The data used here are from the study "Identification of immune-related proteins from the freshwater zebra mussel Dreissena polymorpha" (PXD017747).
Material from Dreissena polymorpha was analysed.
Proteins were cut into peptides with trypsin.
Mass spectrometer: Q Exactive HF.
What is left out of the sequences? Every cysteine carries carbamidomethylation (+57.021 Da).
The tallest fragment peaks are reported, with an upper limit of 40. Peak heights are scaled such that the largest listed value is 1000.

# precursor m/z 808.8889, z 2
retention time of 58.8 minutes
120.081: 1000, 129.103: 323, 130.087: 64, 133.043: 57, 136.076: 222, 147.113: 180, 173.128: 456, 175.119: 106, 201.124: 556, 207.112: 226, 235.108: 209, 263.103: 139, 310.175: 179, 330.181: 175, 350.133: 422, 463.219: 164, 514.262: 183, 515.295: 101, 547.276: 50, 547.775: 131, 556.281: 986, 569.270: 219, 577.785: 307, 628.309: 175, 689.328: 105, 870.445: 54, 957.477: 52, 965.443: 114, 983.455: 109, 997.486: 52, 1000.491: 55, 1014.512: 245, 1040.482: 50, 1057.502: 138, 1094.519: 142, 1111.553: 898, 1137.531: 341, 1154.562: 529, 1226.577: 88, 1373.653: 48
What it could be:
- ISFDPGSNK(+43.01)NGFYK [0.75]
Precursor neutral mass: 1615.763 Da
Ion assignments: immonium F (120.081), y1-H2O (129.103), y1-NH3 (130.087), immonium Y (136.076), y1 (147.113), a2 (173.128), b2 (201.124), int. SF-CO (207.112), int. SF (235.108), int. FD (263.103), y2 (310.175), b3-H2O (330.181), int. SFD (350.133), b4 (463.219), y4 (514.262), y10-NH3(2+) (569.270), y10(2+) (577.785), y5 (628.309), y8-NH3 (983.455), y8 (1000.491), y9-NH3 (1040.482), y9 (1057.502), y10-NH3 (1137.531), y10 (1154.562)